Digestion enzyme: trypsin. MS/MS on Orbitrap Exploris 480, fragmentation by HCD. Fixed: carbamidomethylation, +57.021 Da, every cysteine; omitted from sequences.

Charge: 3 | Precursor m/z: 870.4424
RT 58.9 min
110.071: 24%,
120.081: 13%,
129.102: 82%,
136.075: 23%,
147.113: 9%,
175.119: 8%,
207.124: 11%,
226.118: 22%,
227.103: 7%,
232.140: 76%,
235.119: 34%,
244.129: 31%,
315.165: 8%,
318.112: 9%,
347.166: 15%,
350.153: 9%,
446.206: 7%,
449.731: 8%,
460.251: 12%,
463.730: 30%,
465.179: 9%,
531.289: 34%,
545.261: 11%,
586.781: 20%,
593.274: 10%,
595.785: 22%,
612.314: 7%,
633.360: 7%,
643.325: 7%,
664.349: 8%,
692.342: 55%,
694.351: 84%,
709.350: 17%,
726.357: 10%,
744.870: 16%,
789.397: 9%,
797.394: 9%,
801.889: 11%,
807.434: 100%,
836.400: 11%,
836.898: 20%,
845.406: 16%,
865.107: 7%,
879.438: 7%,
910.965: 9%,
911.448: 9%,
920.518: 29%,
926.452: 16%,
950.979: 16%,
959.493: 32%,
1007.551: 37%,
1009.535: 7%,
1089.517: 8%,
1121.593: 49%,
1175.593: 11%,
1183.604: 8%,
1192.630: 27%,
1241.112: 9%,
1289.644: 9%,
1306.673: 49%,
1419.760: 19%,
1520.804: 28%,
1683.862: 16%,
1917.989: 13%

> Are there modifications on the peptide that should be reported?
Yes, namely deamidation on N2 and deamidation on N21.

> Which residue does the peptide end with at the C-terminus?
Arginine, written R.

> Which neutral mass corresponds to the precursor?
2608.305 Da, from (m/z − 1.00728) × 3.

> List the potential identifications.
#1 KN(+0.98)AMFVPHYTLNANSIIYALN(+0.98)GR, 0.99

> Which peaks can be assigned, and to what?
110.071: immonium H | 120.081: immonium F | 136.075: immonium Y | 175.119: y(1) | 207.124: internal PH-CO | 226.118: b(2)-H2O | 227.103: b(2)-NH3 | 232.140: y(2) | 235.119: internal PH | 244.129: b(2) | 315.165: b(3) | 318.112: internal N(+0.98)AM | 347.166: y(3) | 350.153: internal AMF | 446.206: b(4) | 460.251: y(4) | 463.730: b(8) 2+ | 465.179: internal N(+0.98)AMF | 531.289: y(5) | 545.261: b(9) 2+ | 586.781: b(10)-H2O 2+ | 593.274: b(5) | 595.785: b(10) 2+ | 612.314: internal PHYTL | 643.325: b(11)-H2O 2+ | 664.349: a(6) | 692.342: b(6) | 694.351: y(6) | 709.350: b(12) 2+ | 726.357: internal PHYTLN | 744.870: b(13) 2+ | 789.397: b(7) | 801.889: b(14) 2+ | 807.434: y(7) | 836.400: b(15)-H2O 2+ | 836.898: b(15)-NH3 2+ | 845.406: b(15) 2+ | 910.965: y(16) 2+ | 920.518: y(8) | 926.452: b(8) | 950.979: y(17)-NH3 2+ | 959.493: y(17) 2+ | 1007.551: y(9) | 1089.517: b(9) | 1121.593: y(10) | 1175.593: y(11)-NH3 | 1183.604: y(21) 2+ | 1192.630: y(11) | 1241.112: y(22) 2+ | 1289.644: y(12)-NH3 | 1306.673: y(12) | 1419.760: y(13) | 1520.804: y(14) | 1683.862: y(15) | 1917.989: y(17)

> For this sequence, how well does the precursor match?
The theoretical value, m/z 870.4442, yields a relative error of -2.1 ppm.

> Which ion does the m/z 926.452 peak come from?
The peak at m/z 926.452 belongs to b(8), i.e. the first 8 residues (KNAMFVPH), charge 1+.

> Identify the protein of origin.
Glycinin G2 (GY2, P04405, Glycine max), residues 356 to 378.